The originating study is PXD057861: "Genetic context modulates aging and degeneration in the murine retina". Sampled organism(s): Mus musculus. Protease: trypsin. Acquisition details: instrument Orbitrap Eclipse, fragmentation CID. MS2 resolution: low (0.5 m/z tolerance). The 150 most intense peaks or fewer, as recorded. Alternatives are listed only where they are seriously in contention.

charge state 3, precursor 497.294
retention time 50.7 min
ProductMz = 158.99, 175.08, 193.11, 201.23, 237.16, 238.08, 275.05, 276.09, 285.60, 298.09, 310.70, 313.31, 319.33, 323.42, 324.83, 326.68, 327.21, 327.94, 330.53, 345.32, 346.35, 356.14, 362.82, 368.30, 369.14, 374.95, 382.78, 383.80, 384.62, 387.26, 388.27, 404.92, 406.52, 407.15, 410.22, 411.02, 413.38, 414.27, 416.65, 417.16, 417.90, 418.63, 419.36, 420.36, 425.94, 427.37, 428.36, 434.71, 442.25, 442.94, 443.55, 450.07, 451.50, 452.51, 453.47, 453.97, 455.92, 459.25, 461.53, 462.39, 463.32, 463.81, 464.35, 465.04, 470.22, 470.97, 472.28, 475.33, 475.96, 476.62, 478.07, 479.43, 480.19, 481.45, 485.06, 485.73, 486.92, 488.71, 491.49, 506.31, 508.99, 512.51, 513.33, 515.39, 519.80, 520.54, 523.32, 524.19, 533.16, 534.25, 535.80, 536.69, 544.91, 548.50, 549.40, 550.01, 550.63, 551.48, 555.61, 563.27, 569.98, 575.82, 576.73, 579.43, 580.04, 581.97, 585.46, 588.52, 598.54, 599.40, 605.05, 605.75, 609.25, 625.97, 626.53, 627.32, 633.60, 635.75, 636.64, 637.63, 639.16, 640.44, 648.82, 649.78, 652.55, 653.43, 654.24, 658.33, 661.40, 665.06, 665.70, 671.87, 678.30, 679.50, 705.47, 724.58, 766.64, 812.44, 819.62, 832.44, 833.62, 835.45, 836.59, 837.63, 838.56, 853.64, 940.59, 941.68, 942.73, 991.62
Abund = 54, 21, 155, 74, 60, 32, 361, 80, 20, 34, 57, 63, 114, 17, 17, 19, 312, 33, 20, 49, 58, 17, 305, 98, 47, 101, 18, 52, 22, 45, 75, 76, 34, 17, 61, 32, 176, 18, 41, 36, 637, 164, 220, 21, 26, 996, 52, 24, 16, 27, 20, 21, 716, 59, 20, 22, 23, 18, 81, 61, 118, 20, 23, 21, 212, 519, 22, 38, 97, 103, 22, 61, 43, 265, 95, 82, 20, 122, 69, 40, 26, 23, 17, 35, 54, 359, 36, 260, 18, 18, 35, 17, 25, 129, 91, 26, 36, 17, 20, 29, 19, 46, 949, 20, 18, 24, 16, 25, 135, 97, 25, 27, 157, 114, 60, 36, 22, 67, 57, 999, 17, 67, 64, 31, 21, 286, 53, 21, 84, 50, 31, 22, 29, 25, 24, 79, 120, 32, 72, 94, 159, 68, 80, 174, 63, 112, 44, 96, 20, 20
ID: (tmtpro)-QFWSSVK(tmtpro)
Confidence: moderate, 75%
Precursor neutral mass: 1488.860 Da
Assigned peaks:
y3^2+	319.33
y4^2+	362.82
b4-H2O^2+	418.63
b4^2+	427.37
y1	451.50
y1 iso1	452.51
b5^2+	470.97
b6^2+	520.54
y3	637.63
y4	724.58
b3	766.64
b4	853.64
b5	940.59